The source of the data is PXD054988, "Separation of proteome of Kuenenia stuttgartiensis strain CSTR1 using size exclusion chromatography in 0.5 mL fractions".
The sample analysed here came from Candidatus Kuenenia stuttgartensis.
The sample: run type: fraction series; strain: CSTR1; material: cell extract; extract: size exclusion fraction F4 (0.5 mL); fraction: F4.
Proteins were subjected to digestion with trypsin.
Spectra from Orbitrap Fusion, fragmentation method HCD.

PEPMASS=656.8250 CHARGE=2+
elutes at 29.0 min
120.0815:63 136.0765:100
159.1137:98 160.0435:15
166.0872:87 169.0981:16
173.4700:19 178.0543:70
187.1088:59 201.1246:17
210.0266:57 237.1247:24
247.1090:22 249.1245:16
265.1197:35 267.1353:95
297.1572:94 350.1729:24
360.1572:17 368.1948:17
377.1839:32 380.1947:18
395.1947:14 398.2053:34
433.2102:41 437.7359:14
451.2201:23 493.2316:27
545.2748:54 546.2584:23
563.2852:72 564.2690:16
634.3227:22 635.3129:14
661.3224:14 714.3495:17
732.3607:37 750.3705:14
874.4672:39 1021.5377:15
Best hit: SVYTLDAPAQTF (0.99)
Mods: none
Calculated mass: 1311.6347 Da
Intensity explained: 78%
Precursor neutral mass: 1311.635 Da
Residues whose order the peaks leave open: S1-V2, L5-D6, P8-A9
Explained peaks: y1 at 166.0872, y2 at 267.1353, y3 at 395.1947, y5 at 563.2852, y6 at 634.3227, b2 at 187.1088, b3 at 350.1729, b4 at 451.2201, b7 at 750.3705, y2-H2O at 249.1245, y3-H2O at 377.1839, y5-H2O at 545.2748, y5-NH3 at 546.2584, b2-H2O at 169.0981, b4-H2O at 433.2102, b6-H2O at 661.3224, b7-H2O at 732.3607, a2 at 159.1137, int(YT-CO) at 237.1247, int(YT-H2O) at 247.1090, int(YT) at 265.1197, int(PAQ) at 297.1572, int(APAQ) at 368.1948, int(PAQT) at 398.2053, int(YTLD) at 493.2316, immonium F at 120.0815, immonium Y at 136.0765